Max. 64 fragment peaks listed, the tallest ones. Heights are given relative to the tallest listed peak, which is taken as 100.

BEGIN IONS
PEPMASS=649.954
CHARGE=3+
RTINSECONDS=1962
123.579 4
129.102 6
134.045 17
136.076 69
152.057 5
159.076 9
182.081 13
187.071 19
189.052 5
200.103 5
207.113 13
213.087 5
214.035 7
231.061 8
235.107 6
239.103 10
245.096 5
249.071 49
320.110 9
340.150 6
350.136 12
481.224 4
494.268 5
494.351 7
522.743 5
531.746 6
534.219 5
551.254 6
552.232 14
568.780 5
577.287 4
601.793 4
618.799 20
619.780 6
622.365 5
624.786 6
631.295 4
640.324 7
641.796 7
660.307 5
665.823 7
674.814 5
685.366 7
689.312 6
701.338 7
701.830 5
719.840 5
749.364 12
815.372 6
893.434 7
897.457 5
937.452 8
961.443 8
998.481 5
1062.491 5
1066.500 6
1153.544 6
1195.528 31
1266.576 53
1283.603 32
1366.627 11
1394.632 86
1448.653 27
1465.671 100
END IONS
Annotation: 134.045 = y1 +D, 249.071 = y2 +D, 320.110 = y3 +A, 937.452 = b7, 1066.500 = b8 +E, 1195.528 = b9 +E, 1266.576 = b10 +A, 1394.632 = b11 +Q, 1465.671 = b12 +A, 231.061 = y2-H2O, 624.786 = b10-H2O++, 689.312 = b11-NH3++, 1448.653 = b12-NH3, 159.076 = internal AD-CO, 187.071 = internal AD, 200.103 = internal AQ, 207.113 = internal AY-CO, 235.107 = internal AY, 350.136 = internal YAD, 136.076 = Y immonium
Ranked matches:
1. NKRM(ox)VEYEEAQAYADD	0.99
Mods: oxidation on M4; Formula: C81H122N22O32S; Calculated mass: 1946.8316 Da; Intensity explained: 63%; Backbone bonds with an ion: 9 of 15; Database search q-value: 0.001; Precursor neutral mass: 1946.840 Da; Residues whose order the peaks leave open: N1-Y7
Probable second peptide in the scan: M(ox)PYKVNPDTGY (2+), giving 182.081 = y1, 239.103 = y2, 245.096 = b2, 340.150 = y3, 552.232 = y5, 749.364 = b6, 893.434 = y8, 961.443 = b8, 1062.491 = b9, 1153.544 = y10

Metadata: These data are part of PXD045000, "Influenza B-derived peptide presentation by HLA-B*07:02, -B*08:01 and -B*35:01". Species sampled: Homo sapiens. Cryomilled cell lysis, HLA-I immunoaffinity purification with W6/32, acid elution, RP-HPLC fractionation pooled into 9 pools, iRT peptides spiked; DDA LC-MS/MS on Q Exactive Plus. These peptides were analyzed without prior protease digestion.